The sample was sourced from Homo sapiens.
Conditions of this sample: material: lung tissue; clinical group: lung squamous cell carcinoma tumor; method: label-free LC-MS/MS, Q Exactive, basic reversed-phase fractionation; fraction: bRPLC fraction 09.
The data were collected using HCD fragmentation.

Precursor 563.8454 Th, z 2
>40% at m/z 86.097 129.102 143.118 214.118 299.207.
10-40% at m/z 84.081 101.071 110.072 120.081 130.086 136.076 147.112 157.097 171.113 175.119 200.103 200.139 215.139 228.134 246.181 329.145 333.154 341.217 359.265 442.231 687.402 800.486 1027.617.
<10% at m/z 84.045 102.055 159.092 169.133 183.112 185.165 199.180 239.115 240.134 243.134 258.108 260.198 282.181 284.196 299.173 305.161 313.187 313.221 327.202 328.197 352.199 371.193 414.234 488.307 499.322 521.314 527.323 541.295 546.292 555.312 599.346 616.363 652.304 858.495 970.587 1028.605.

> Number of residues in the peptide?
11 residues.

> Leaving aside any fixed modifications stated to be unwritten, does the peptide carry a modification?
None.

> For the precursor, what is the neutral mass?
Computed: 1125.676 Da. Method: (m/z − 1.00728) × 2.

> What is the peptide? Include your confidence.
VGGILAQEIVK
Posterior probability: 99%

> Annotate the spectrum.
| m/z | ion |
|---|---|
| 84.045 | Imm-E-H2O |
| 84.081 | Imm-K-NH3 |
| 86.097 | Imm-L/I |
| 101.071 | Imm-Q |
| 102.055 | Imm-E |
| 129.102 | a2 |
| 130.086 | y1-NH3 |
| 143.118 | int GI-CO |
| 147.112 | y1 |
| 157.097 | b2 |
| 171.113 | int GI |
| 200.103 | int AQ |
| 214.118 | b3 |
| 215.139 | int EI-CO |
| 228.134 | int GGI |
| 243.134 | int EI |
| 246.181 | y2 |
| 258.108 | int QE |
| 284.196 | int GIL |
| 299.207 | a4 |
| 313.187 | int LAQ |
| 327.202 | b4 |
| 329.145 | int AQE |
| 341.217 | int GGIL |
| 359.265 | y3 |
| 371.193 | int QEI |
| 442.231 | int LAQE |
| 488.307 | y4 |
| 616.363 | y5 |
| 687.402 | y6 |
| 800.486 | y7 |
| 970.587 | y9 |
| 1027.617 | y10 |

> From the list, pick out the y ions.
y1, y2, y3, y4, y5, y6, y7, y9 and y10.